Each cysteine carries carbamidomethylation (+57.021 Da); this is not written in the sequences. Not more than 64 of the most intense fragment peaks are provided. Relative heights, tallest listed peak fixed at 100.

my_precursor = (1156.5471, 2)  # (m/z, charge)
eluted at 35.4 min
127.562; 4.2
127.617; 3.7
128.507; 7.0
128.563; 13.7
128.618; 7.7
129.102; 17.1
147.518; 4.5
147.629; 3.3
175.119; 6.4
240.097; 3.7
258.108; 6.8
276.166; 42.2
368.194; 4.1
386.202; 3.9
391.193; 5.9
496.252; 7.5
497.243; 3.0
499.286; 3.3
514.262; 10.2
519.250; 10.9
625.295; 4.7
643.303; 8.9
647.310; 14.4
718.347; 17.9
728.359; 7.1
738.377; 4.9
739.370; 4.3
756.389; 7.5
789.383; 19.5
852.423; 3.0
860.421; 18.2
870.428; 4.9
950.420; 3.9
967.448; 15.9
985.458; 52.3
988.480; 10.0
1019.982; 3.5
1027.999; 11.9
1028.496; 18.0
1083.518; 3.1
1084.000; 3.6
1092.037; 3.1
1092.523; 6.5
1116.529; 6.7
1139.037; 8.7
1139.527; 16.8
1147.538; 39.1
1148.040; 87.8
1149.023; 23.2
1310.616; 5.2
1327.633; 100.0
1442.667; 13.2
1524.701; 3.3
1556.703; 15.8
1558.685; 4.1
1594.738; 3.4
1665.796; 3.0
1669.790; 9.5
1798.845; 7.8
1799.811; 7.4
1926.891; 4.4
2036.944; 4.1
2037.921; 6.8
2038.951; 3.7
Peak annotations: 1327.633 (y12) | 1148.040 (precursor-NH3²⁺) | 985.458 (b8) | 276.166 (y2) | 1147.538 (precursor-H2O²⁺) | 789.383 (y7) | 860.421 (y8) | 1028.496 (y18²⁺ 13C) | 718.347 (y6) | 967.448 (b8-H2O) | 1556.703 (y14) | 647.310 (y5) | 1442.667 (y13) | 1027.999 (y18²⁺) | 519.250 (y4) | 514.262 (b4) | 988.480 (y9) | 1669.790 (y15) | 643.303 (b5) | 1798.845 (y16) | 496.252 (b4-H2O) | 756.389 (b6) | 258.108 (b2) | 1116.529 (y10) | 175.119 (y1) | 391.193 (y3) | 1310.616 (y12-NH3) | 870.428 (b7) | 738.377 (b6-H2O) | 625.295 (b5-H2O) | 1926.891 (y17) | 368.194 (b3-H2O) | 386.202 (b3) | 240.097 (b2-H2O) | 1594.738 (b14) | 499.286 (KQEL internal) | 1083.518 (y19-NH3²⁺) | 852.423 (b7-H2O) | 1665.796 (b15)
Hits:
1) EQKQELNDPNQQAAAQQDTR	99%
Modified residues: none | Explained intensity: 78% | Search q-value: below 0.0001 | Source protein: Protein translocase subunit SecA (secA, A0A6N2WLR3) | Location: 1043-1062 | Taxon: Bacteroides intestinalis | Precursor neutral mass: 2311.080 Da

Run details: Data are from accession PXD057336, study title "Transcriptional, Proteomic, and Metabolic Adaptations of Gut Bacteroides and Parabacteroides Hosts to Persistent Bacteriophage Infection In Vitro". Proteins were subjected to digestion with trypsin. Acquisition details: instrument Orbitrap Exploris 480, fragmentation HCD.